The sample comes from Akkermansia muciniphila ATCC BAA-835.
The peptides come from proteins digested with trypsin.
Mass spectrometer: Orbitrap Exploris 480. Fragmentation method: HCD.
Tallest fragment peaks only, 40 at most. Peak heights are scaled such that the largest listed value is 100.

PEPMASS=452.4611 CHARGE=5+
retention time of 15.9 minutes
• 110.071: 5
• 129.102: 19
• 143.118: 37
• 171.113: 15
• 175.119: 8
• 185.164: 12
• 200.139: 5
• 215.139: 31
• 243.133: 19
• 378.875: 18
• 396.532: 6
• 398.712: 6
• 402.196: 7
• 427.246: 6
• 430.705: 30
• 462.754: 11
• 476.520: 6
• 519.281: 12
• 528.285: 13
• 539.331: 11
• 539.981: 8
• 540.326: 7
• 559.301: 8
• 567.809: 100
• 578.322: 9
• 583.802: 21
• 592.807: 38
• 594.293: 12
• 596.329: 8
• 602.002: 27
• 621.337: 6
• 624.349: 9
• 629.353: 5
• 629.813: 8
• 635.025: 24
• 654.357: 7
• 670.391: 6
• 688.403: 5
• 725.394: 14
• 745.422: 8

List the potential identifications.
LEIVADKNKIPLQHEAAGRR (almost certain, 99%)

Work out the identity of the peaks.
y10^2 at 567.809; internal VA-CO at 143.118; a2 at 215.139; y16^3 at 602.002; y17^3 at 635.025; b2 at 243.133; y10^3 at 378.875; internal VA at 171.113; y9^2 at 519.281; y11^2 at 624.349; y15^3 at 578.322; y1 at 175.119; y10-NH3^2 at 559.301; y13^2 at 745.422; y14^3 at 539.981; y7^2 at 398.712; y12^2 at 688.403; Imm-H at 110.071

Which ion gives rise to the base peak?
The ion y10^2 gives the peak at m/z 567.809; it corresponds to the last 10 residues (PLQHEAAGRR), charge 2+.

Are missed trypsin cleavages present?
3 in total, after K7, K9 and R19.

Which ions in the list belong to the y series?
y1, y7, y9, y10, y11, y12, y13, y14, y15, y16 and y17.

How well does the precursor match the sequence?
The calculated m/z equals 452.4604; accordingly, the error equals +1.6 ppm.